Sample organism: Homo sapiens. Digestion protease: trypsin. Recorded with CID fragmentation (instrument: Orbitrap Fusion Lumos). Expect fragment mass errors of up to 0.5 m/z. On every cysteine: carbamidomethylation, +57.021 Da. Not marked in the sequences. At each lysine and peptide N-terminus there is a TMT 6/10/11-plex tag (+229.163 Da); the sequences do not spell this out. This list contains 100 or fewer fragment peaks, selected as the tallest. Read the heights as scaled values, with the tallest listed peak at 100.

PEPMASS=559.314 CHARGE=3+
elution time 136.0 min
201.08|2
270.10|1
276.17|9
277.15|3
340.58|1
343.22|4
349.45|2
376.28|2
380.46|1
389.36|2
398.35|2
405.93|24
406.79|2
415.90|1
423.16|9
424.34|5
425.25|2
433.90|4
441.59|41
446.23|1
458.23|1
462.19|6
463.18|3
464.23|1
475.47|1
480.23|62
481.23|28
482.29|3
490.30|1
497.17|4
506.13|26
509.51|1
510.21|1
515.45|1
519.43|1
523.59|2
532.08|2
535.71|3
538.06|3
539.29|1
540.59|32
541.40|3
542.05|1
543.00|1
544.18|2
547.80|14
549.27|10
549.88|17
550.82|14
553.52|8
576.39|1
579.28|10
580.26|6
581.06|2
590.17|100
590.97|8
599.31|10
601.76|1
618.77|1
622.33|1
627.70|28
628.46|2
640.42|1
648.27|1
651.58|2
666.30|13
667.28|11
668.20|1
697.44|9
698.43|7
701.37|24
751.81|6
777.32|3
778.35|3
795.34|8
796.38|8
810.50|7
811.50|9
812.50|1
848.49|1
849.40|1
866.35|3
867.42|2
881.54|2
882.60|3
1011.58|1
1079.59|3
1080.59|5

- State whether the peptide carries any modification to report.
  Yes, as follows: oxidation on M12.

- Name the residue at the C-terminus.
  Arginine, written R.

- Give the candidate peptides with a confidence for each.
  LPLSGLAESVGM(+15.99)TR
Posterior probability: 0.99

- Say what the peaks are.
  276.17 is y2+; 343.22 is b1+; 405.93 is b6++; 423.16 is y3+; 433.90 is y8++; 441.59 is b7++; 462.19 is y4-H2O+; 480.23 is y4+; 506.13 is b8++; 540.59 is b9-H2O++; 549.27 is b9++; 579.28 is y5+; 590.17 is b10-H2O++; 599.31 is b10++; 627.70 is b11++; 666.30 is y6+; 697.44 is b5+; 701.37 is b12++; 777.32 is y7-H2O+; 795.34 is y7+; 810.50 is b6+; 866.35 is y8+; 881.54 is b7+; 1079.59 is b9-H2O+

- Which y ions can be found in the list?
  y2, y3, y4, y5, y6, y7 and y8.

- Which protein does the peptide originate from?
  Centrosomal protein of 85 kDa (CEP85, Q6P2H3), residues 118 to 131.